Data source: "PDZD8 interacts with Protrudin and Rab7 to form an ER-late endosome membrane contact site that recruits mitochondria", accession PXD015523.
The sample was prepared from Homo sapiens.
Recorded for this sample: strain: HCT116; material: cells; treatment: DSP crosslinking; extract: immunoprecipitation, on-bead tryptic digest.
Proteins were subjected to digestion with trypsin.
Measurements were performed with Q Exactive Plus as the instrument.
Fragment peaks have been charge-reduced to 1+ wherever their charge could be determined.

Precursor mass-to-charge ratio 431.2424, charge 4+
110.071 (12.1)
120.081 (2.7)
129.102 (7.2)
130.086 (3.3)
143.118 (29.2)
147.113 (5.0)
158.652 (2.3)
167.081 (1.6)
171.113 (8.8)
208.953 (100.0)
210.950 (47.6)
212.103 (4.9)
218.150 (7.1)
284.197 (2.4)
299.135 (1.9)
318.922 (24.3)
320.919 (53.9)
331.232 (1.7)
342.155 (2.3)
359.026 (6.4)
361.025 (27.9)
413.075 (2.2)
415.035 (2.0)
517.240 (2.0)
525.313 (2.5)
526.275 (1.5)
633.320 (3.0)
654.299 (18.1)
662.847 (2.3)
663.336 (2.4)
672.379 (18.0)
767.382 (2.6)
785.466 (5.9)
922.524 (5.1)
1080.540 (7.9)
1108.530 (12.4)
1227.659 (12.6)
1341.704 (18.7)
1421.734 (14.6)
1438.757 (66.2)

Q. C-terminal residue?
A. Lysine (K)

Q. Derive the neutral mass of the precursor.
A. (m/z − 1.00728) × 4 = 1720.940 Da.

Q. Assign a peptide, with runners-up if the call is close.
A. GIIPNSFAHIFGHIAK [99%]

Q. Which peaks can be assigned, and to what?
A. immonium H = 110.071, immonium F = 120.081, y1-H2O = 129.102, y1-NH3 = 130.086, a2 = 143.118, y1 = 147.113, b2 = 171.113, y2 = 218.150, b3 = 284.197, int(PNS) = 299.135, y3 = 331.232, int(FGH) = 342.155, int(PNSFA) = 517.240, y5 = 525.313, int(PNSFAH) = 654.299, y12-NH3^2 = 662.847, y6 = 672.379, y7 = 785.466, y8 = 922.524, y11 = 1227.659, y12 = 1341.704, y13-NH3 = 1421.734, y13 = 1438.757